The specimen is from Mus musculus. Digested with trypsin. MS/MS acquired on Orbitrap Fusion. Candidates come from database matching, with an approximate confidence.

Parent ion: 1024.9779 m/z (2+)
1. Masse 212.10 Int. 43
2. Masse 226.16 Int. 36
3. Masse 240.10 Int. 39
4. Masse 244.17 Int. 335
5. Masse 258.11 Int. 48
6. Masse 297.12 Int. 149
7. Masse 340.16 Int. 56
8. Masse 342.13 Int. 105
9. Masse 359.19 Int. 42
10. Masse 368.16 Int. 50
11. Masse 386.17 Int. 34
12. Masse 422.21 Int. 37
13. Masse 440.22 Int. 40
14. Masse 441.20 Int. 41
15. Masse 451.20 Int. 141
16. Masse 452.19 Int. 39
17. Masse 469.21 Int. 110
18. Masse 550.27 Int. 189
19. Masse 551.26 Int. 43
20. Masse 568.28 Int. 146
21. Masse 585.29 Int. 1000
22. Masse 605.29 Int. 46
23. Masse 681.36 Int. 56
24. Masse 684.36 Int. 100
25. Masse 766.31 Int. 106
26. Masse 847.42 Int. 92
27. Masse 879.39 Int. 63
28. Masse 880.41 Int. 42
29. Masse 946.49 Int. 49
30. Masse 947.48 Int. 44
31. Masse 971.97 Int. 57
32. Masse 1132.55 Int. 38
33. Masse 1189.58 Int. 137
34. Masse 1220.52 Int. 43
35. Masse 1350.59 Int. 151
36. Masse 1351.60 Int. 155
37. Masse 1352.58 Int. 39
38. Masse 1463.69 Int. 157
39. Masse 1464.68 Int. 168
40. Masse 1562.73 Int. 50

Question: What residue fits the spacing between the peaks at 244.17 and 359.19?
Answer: Taking the difference yields 115.02, in agreement with aspartate (D), residue mass 115.03.

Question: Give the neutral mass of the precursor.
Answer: The m/z less the proton mass (1.00728), all multiplied by 2, is 2047.941 Da.

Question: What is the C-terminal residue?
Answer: K = lysine.

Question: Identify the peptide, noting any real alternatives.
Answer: EQGATVLC[Carboxymethyl]GGEVYVPEDPK, 99%

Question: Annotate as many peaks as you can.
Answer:
y2-H2O	226.16
b2-H2O	240.10
y2	244.17
b2	258.11
b3-H2O	297.12
int(PED)	342.13
y3	359.19
b4-H2O	368.16
b4	386.17
int(VPED)	441.20
b5-H2O	469.21
b6-H2O	568.28
y5	585.29
b7-H2O	681.36
y6	684.36
y7	847.42
y8	946.49
y10	1132.55
y11	1189.58
y12	1350.59
y12 M+1	1351.60
y13	1463.69
b14	1464.68

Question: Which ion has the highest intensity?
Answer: The peak at m/z 585.29 comes from y5, that is, the last 5 residues (PEDPK), charge 1+.

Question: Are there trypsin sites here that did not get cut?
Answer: Zero.